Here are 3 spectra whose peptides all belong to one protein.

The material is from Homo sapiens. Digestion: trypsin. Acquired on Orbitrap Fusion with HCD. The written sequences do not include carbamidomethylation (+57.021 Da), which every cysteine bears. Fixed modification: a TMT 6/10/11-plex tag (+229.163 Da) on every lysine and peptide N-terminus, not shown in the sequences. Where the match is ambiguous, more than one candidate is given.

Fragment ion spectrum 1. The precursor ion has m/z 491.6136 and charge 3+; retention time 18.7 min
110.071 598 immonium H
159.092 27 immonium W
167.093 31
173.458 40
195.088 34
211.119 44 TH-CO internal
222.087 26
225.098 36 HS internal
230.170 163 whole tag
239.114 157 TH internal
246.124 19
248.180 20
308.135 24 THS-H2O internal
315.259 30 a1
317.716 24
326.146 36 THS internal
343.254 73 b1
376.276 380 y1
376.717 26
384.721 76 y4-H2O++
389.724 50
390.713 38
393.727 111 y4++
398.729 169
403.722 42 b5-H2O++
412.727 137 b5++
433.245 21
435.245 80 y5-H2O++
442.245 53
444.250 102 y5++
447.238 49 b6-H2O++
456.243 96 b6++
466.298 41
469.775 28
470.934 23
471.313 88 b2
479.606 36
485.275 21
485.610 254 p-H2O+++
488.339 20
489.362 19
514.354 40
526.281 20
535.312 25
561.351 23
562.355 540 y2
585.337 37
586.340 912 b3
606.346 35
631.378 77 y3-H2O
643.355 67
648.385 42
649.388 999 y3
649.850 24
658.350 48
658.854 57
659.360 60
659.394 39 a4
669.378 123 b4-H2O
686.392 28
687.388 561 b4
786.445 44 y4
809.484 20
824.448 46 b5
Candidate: LQDTHSWK
Posterior probability: 99%
Other possibilities: none close

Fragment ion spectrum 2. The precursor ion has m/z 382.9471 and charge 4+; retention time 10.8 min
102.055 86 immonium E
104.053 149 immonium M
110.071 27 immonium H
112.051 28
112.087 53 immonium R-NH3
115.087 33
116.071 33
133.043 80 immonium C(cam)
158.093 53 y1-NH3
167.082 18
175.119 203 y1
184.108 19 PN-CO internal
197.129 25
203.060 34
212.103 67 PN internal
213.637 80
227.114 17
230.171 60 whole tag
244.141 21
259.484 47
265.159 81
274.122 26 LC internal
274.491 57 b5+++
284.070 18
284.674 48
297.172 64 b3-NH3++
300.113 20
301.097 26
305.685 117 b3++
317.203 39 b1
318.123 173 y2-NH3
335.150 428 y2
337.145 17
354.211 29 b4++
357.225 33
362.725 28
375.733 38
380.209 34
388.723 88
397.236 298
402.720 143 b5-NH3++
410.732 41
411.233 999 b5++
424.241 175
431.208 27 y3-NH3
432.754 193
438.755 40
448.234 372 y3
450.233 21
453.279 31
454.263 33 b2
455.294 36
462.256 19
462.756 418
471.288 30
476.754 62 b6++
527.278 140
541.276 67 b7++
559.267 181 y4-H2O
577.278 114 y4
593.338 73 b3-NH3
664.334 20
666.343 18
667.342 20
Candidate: SHRPNMELCR
Posterior probability: 99%
Other possibilities: none close

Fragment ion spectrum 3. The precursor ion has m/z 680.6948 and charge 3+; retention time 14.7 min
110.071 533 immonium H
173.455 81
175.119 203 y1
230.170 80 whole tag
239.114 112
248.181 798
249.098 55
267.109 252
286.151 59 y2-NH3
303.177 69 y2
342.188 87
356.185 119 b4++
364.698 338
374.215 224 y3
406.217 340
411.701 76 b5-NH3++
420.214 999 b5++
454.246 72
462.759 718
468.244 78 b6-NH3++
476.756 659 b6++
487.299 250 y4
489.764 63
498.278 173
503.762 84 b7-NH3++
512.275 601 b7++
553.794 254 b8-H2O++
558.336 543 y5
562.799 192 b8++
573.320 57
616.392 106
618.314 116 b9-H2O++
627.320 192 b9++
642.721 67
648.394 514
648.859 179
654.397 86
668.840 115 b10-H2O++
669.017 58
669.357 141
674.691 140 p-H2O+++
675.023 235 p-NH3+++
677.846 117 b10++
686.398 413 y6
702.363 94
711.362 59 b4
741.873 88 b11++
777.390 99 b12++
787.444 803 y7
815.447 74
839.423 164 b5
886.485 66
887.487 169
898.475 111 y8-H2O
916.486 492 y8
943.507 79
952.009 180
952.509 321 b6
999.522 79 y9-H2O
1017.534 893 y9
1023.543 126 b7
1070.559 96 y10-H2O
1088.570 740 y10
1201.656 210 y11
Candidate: HESQQLATETQALAQR
Posterior probability: 99%
Other possibilities: none close

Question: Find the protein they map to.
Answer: Tektin-4 (TEKT4, Q8WW24).

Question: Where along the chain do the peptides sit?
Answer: HESQQLATETQALAQR (67-82), LQDTHSWK (95-102), SHRPNMELCR (349-358).

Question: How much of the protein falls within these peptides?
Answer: covered=34; length=435 residues; coverage=8%